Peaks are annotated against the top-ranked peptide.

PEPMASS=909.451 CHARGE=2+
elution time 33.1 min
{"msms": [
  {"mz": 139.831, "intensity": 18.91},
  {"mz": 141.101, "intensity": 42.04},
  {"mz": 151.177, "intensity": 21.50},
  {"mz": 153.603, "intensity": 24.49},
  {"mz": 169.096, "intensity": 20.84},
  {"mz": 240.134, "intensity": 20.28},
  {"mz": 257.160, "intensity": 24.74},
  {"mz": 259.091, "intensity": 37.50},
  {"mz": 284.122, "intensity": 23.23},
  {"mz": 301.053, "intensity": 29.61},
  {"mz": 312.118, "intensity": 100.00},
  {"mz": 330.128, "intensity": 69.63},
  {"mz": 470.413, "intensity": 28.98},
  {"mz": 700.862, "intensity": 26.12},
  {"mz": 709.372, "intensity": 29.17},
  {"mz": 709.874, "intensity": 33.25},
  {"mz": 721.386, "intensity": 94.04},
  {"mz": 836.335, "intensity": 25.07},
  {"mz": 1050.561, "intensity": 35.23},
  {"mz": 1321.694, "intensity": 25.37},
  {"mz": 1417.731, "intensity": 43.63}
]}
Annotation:
ion	m/z
internal-AP-CO	141.10
internal-AP	169.10
internal-AAP	240.13
b2	259.09
b3-H2O	312.12
b3	330.13
y15-NH3^2+	700.86
y15^2+	709.37
y15^2+ isotope	709.87
y8	721.39
y11	1050.56
y15	1417.73
Peptide candidates:
* EEAAPAAQNSKPGPVGPTP - probable
Mods: none
Molecular formula: C78H124N22O28
Share of listed intensity explained: 71%
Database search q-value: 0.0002
Source protein: Uncharacterized protein (NITMOv2_0744, A0A0K2G8B8)
Order not shown by the fragments: P5-Q8, N9-K11, P12-P19

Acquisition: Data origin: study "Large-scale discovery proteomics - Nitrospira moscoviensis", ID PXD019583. Sample species: Nitrospira moscoviensis. The protease used was trypsin. Measurements were performed with Q Exactive as the instrument.